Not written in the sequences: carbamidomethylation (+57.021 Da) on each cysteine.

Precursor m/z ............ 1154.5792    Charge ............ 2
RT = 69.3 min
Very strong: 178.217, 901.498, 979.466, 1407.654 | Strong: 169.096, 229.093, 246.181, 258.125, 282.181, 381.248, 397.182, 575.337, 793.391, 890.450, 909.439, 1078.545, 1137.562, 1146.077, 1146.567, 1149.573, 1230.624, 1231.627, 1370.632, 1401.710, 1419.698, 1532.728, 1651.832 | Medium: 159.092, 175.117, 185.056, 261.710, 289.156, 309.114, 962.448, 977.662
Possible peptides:
#1 AWQSLANHAVAEEPAGTSLEVK (prob. 0.90)
Formula: C101H158N28O34 | Monoisotopic mass: 2307.1495 Da | Precursor error: -2.5 ppm | Intensity explained: 50% | Cleavages seen: 8 of 21 | From protein: Peroxisome assembly protein 26 (PEX26, Q7Z412) | Taxon: Homo sapiens | Neutral mass: 2307.144 Da | Stretches of unproven order: A1-W2, Q3-A6, N7-A9, P14-T17, S18-E20, V21-K22
Explained peaks: y2 at 246.181, y5 at 575.337, y9 at 901.498, y12 at 1230.624, y16 at 1651.832, b2 at 258.125, b9 at 979.466, b10 at 1078.545, b11 at 1149.573, b13 at 1407.654, b9-NH3 at 962.448, parent-NH3²⁺ at 1146.077, internal PA at 169.096, immonium W at 159.092, y12 M+1 at 1231.627

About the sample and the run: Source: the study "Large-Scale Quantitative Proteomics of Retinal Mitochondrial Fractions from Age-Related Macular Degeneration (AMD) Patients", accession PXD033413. Sampled organism(s): Homo sapiens. Conditions of this sample: material: retinal pigment epithelium, organelle-enriched fraction; clinical group: early AMD (Minnesota Grading System stage 2). For digestion, trypsin was used. Data acquired on Orbitrap Fusion Lumos.